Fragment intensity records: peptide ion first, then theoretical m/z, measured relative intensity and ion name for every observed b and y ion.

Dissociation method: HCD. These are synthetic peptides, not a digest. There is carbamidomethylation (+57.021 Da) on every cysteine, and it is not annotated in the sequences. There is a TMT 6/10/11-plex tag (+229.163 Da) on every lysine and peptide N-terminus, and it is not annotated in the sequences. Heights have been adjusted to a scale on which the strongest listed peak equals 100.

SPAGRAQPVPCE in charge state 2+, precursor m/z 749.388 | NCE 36
308.091 : 27 (y(2))
317.202 : 53 (b(1))
385.230 : 3 (b(6)^2+)
405.144 : 100 (y(3))
449.259 : 15 (b(7)^2+)
485.292 : 3 (b(3))
497.785 : 16 (b(8)^2+)
542.314 : 2 (b(4))
547.319 : 47 (b(9)^2+)
595.846 : 6 (b(10)^2+)
601.265 : 4 (y(5))
675.861 : 7 (b(11)^2+)
698.415 : 2 (b(5))
769.452 : 1 (b(6))
897.510 : 5 (b(7))
1013.483 : 1 (y(9))
1093.632 : 13 (b(9))
1181.573 : 19 (y(11))

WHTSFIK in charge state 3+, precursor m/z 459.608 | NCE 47
277.158 : 41 (b(2)^2+)
327.682 : 12 (b(3)^2+)
371.198 : 4 (b(4)^2+)
376.276 : 100 (y(1))
416.250 : 47 (b(1))
489.360 : 40 (y(2))
553.308 : 21 (b(2))
636.428 : 10 (y(3))
654.356 : 2 (b(3))

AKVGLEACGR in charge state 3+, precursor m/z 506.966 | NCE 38
175.119 : 27 (y(1))
232.140 : 8 (y(2))
301.207 : 12 (b(1))
329.736 : 22 (b(2)^2+)
379.270 : 15 (b(3)^2+)
392.171 : 3 (y(3))
407.781 : 34 (b(4)^2+)
463.208 : 43 (y(4))
464.323 : 32 (b(5)^2+)
528.845 : 100 (b(6)^2+)
564.363 : 49 (b(7)^2+)
592.251 : 14 (y(5))
609.845 : 17 (y(9)^2+)
644.378 : 18 (b(8)^2+)
672.889 : 27 (b(9)^2+)
705.335 : 7 (y(6))
762.356 : 25 (y(7))
861.425 : 14 (y(8))

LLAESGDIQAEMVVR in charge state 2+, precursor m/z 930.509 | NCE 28
175.119 : 39 (y(1))
343.254 : 100 (b(1))
456.338 : 63 (b(2))
504.296 : 31 (y(4))
527.375 : 40 (b(3))
656.418 : 49 (b(4))
704.376 : 8 (y(6))
743.450 : 19 (b(5))
832.435 : 11 (y(7))
915.498 : 87 (b(7))
945.519 : 67 (y(8))
1204.599 : 27 (y(11))
1333.642 : 12 (y(12))
1356.721 : 14 (b(11))
1404.679 : 25 (y(13))
1685.898 : 6 (b(14))

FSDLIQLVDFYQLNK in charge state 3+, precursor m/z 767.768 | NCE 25
366.234 : 6 (y(4)^2+)
376.276 : 29 (y(1))
447.766 : 8 (y(5)^2+)
490.319 : 100 (y(2))
579.298 : 3 (b(3))
603.403 : 81 (y(3))
692.382 : 32 (b(4))
731.461 : 52 (y(4))
805.466 : 50 (b(5))
894.525 : 34 (y(5))
933.524 : 68 (b(6))
1041.593 : 13 (y(6))
1046.608 : 37 (b(7))
1145.677 : 30 (b(8))
1156.620 : 31 (y(7))
1255.688 : 8 (y(8))
1260.704 : 28 (b(9))
1407.772 : 11 (b(10))
1570.835 : 8 (b(11))

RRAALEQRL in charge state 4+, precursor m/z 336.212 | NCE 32
132.102 : 9 (y(1))
181.462 : 37 (b(2)^3+)
193.639 : 5 (b(1)^2+)
205.141 : 18 (b(3)^3+)
228.820 : 40 (b(4)^3+)
266.515 : 11 (b(5)^3+)
271.690 : 5 (b(2)^2+)
288.203 : 29 (y(2))
307.208 : 12 (b(3)^2+)
309.529 : 51 (b(6)^3+)
342.727 : 38 (b(4)^2+)
352.215 : 34 (b(7)^3+)
386.271 : 8 (b(1))
400.735 : 3 (y(7)^2+)
416.262 : 100 (y(3))
463.790 : 45 (b(6)^2+)
527.820 : 22 (b(7)^2+)
545.304 : 52 (y(4))
658.388 : 11 (y(5))
729.425 : 6 (y(6))
800.462 : 3 (y(7))

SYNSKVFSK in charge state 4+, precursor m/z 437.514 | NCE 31
305.692 : 7 (y(3)^2+)
355.226 : 5 (y(4)^2+)
376.276 : 100 (y(1))
463.308 : 96 (y(2))
480.266 : 48 (b(2))
519.803 : 89 (b(5)^2+)
533.855 : 16 (y(5)^2+)
569.337 : 19 (b(6)^2+)
577.371 : 21 (y(6)^2+)
610.376 : 94 (y(3))
634.392 : 20 (y(7)^2+)
709.445 : 19 (y(4))

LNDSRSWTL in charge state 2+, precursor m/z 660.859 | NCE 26
233.150 : 9 (y(2))
343.254 : 10 (b(1))
408.232 : 13 (b(5)^2+)
451.748 : 7 (b(6)^2+)
457.297 : 2 (b(2))
544.788 : 8 (b(7)^2+)
572.324 : 100 (b(3))
595.312 : 20 (b(8)^2+)
662.362 : 3 (y(5))
749.394 : 71 (y(6))
978.464 : 5 (y(8))

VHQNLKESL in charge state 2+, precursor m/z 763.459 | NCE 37
110.071 : 27 (H immonium)
329.239 : 100 (b(1))
466.298 : 54 (b(2))
589.874 : 36 (b(6)^2+)
594.356 : 31 (b(3))
599.343 : 52 (y(8)^2+)
654.395 : 40 (b(7)^2+)
697.911 : 14 (b(8)^2+)
705.434 : 44 (y(4))
708.399 : 27 (b(4))
818.518 : 24 (y(5))
821.483 : 28 (b(5))
932.561 : 51 (y(6))
1060.620 : 38 (y(7))
1197.679 : 70 (y(8))

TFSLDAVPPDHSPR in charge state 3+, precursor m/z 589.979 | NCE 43
175.119 : 7 (y(1))
248.635 : 6 (y(4)^2+)
272.172 : 9 (y(2))
306.148 : 3 (y(5)^2+)
331.218 : 13 (b(1))
354.675 : 18 (y(6)^2+)
359.204 : 9 (y(3))
403.201 : 14 (y(7)^2+)
478.286 : 11 (b(2))
496.263 : 58 (y(4))
565.318 : 30 (b(3))
611.290 : 10 (y(5))
678.402 : 11 (b(4))
708.342 : 27 (y(6))
793.429 : 100 (b(5))
805.395 : 29 (y(7))
864.466 : 24 (b(6))
904.464 : 1 (y(8))
963.535 : 2 (b(7))

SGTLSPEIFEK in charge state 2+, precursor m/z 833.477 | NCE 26
317.202 : 25 (b(1))
374.224 : 12 (b(2))
376.276 : 69 (y(1))
475.271 : 39 (b(3))
496.287 : 3 (y(6)^2+)
505.318 : 27 (y(2))
588.355 : 61 (b(4))
652.387 : 39 (y(3))
675.387 : 100 (b(5))
765.471 : 24 (y(4))
894.513 : 4 (y(5))
901.483 : 26 (b(7))
991.566 : 71 (y(6))
1014.567 : 18 (b(8))
1078.598 : 35 (y(7))
1161.635 : 10 (b(9))
1191.682 : 10 (y(8))
1290.678 : 17 (b(10))
1349.751 : 8 (y(10))

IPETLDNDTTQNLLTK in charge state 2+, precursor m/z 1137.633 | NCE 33
343.254 : 100 (b(1))
376.276 : 21 (y(1))
440.307 : 2 (b(2))
477.323 : 26 (y(2))
569.350 : 10 (b(3))
590.407 : 18 (y(3))
670.397 : 5 (b(4))
703.492 : 8 (y(4))
783.481 : 5 (b(5))
817.534 : 10 (y(5))
898.508 : 15 (b(6))
945.593 : 5 (y(6))
966.510 : 16 (y(15)^2+)
1012.551 : 2 (b(7))
1046.641 : 6 (y(7))
1127.578 : 9 (b(8))
1147.688 : 12 (y(8))
1228.626 : 2 (b(9))
1262.715 : 3 (y(9))
1329.674 : 1 (b(10))
1376.758 : 10 (y(10))
1457.732 : 2 (b(11))
1491.785 : 4 (y(11))
1571.775 : 2 (b(12))
1604.869 : 1 (y(12))
1684.859 : 1 (b(13))
1705.917 : 2 (y(13))
1932.012 : 9 (y(15))

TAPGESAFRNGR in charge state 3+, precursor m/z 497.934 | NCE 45
175.119 : 95 (y(1))
232.140 : 14 (y(2))
325.180 : 5 (y(5)^2+)
331.218 : 56 (b(1))
346.183 : 27 (y(3))
402.255 : 100 (b(2))
404.215 : 25 (y(7)^2+)
499.308 : 7 (b(3))
545.773 : 33 (y(10)^2+)
556.329 : 45 (b(4))
581.292 : 14 (y(11)^2+)
685.372 : 25 (b(5))
772.404 : 15 (b(6))
843.441 : 5 (b(7))
936.465 : 5 (y(8))
1090.539 : 4 (y(10))